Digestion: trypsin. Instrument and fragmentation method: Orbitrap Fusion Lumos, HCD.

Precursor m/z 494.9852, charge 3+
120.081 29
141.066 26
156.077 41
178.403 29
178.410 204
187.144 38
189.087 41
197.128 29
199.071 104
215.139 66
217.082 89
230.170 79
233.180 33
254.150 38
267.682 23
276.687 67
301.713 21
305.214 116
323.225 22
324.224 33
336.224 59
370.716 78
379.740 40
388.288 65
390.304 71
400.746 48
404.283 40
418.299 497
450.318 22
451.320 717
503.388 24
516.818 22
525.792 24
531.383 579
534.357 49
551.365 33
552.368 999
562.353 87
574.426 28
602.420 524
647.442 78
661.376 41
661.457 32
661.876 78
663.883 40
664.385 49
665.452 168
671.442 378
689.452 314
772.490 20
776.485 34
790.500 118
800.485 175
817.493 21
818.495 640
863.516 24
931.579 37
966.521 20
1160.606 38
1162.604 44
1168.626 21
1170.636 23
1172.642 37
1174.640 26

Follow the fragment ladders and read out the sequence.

Converting the precursor at m/z 494.9852 (3+) to neutral mass gives 1481.934 Da.

Take water plus a proton (19.018) as the start and read the y series from the C-terminus:
y1 451.320: +432.302 = K(+304.21)
y2 552.368: +101.048 = T
y3 665.452: +113.084 = L/I
Delta mass, final y ion to intact peptide (MH+): 817.49 = an unresolved gap

Start at 1.007 (a proton) and follow the b series from the N-terminus:
b1 418.299: +417.292 = L/I with the terminal +304.21
b2 531.383: +113.084 = L/I
b3 602.420: +71.037 = A
b4 689.452: +87.032 = S
b5 818.495: +129.043 = E
b6 931.579: +113.084 = L/I
Mass difference, last b ion to MH+ minus H2O: 533.35 = possibly K(+304.21) + T (order not shown)

The peptide matched here is [+304.2071]-LLASELTK[+304.2071]; its mass is calculated as 1481.931 Da. The masses do not tell L from I, so that choice is not read from the ladders.

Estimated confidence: confident, 99%
Marked peaks:
- internal LT-CO, 187.144
- internal SE-CO, 189.087
- internal LT-H2O, 197.128
- internal SE-H2O, 199.071
- internal LT, 215.139
- internal SE, 217.082
- y2-H2O²⁺, 267.682
- y2²⁺, 276.687
- whole tag, 305.214
- y3-H2O²⁺, 324.224
- a1, 390.304
- b1, 418.299
- y1, 451.320
- a2, 503.388
- b2, 531.383
- y2-H2O, 534.357
- y2, 552.368
- a3, 574.426
- b3, 602.420
- y3-H2O, 647.442
- a4, 661.457
- y3, 665.452
- b4-H2O, 671.442
- b4, 689.452
- y4-H2O, 776.485
- a5, 790.500
- b5-H2O, 800.485
- b5, 818.495
- y5-H2O, 863.516
- b6, 931.579